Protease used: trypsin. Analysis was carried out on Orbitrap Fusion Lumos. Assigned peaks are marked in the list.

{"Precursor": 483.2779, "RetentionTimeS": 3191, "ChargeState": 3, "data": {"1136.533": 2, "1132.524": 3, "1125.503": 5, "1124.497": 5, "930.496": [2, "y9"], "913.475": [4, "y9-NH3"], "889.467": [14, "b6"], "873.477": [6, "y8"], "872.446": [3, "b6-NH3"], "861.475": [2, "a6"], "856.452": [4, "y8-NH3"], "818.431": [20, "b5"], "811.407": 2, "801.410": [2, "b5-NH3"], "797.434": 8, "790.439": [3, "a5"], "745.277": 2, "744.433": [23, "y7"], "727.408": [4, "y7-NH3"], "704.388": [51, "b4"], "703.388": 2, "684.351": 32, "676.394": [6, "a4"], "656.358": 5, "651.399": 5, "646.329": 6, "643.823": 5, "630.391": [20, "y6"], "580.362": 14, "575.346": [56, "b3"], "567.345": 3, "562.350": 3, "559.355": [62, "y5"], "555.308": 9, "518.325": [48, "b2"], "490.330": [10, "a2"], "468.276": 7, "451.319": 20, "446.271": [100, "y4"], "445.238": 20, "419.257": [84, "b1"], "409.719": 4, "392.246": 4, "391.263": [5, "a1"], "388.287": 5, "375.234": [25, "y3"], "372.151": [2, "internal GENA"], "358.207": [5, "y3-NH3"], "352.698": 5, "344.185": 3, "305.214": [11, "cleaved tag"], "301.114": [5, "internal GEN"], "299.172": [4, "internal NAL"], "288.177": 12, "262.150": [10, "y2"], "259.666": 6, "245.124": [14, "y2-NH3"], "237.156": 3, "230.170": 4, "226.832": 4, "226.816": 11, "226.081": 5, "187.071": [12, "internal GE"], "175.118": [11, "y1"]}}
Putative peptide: (tmtpro)-NVGENALAISR
Estimated probability: 0.99
Monoisotopic mass: 1446.8115 Da; Error: +0.2 ppm; Cleavages seen: 10 of 10; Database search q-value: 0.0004